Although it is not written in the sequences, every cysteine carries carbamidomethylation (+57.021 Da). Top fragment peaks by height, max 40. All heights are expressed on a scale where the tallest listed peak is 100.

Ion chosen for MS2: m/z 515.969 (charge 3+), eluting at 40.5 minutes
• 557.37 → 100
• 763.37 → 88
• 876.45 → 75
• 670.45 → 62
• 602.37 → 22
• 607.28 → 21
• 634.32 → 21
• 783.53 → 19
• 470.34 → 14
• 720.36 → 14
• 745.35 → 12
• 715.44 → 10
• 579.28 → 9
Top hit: GVDKSFELLSLLPK
Assignment confidence: high
Theoretical neutral mass: 1544.8814 Da | Explained intensity: 84% | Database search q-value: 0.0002 | Precursor neutral mass: 1544.885 Da | Residues whose order the peaks leave open: G1-F6, L11-K14
Peak identities:
• 557.37 → 100 y5+
• 763.37 → 88 b7+
• 876.45 → 75 b8+
• 670.45 → 62 y6+
• 602.37 → 22 ?
• 607.28 → 21 ?
• 634.32 → 21 b6+
• 783.53 → 19 y7+
• 470.34 → 14 y4+
• 720.36 → 14 ?
• 745.35 → 12 b7-H2O+
• 715.44 → 10 ?
• 579.28 → 9 ?

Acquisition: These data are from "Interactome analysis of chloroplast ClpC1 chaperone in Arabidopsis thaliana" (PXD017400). Sample source (organism): Arabidopsis thaliana. The sample: material: rosette leaf, StrepTactin affinity eluate. Protein digestion was performed with trypsin. The instrument in this experiment was Q Exactive.